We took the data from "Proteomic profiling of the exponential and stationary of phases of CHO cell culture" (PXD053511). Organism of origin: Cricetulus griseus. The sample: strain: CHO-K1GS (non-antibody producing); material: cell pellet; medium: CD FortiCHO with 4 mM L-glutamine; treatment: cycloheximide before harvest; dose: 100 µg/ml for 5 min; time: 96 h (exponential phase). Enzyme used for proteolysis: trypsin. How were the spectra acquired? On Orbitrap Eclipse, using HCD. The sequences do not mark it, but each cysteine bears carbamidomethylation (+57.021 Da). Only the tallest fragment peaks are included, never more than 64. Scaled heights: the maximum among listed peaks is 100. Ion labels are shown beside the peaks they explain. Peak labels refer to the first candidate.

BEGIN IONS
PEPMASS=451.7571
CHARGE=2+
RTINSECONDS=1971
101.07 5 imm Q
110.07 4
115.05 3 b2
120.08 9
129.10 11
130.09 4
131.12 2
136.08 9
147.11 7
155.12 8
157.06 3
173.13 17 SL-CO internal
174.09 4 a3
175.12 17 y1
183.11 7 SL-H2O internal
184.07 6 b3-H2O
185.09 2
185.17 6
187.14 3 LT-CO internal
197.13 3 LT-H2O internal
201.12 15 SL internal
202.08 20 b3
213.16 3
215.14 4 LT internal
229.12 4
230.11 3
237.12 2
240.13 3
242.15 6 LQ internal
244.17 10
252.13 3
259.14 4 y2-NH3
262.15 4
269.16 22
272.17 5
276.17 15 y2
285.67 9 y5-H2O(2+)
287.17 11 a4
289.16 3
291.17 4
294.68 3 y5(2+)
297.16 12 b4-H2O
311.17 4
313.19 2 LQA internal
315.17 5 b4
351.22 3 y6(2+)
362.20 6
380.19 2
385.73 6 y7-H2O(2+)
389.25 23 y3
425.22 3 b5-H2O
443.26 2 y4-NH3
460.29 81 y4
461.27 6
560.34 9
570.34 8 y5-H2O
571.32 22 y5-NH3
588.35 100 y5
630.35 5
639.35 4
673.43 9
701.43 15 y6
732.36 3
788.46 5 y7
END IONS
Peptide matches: {"GGSLQALTR": "99%"}
Monoisotopic mass: 901.4981 Da
Explained intensity: 71%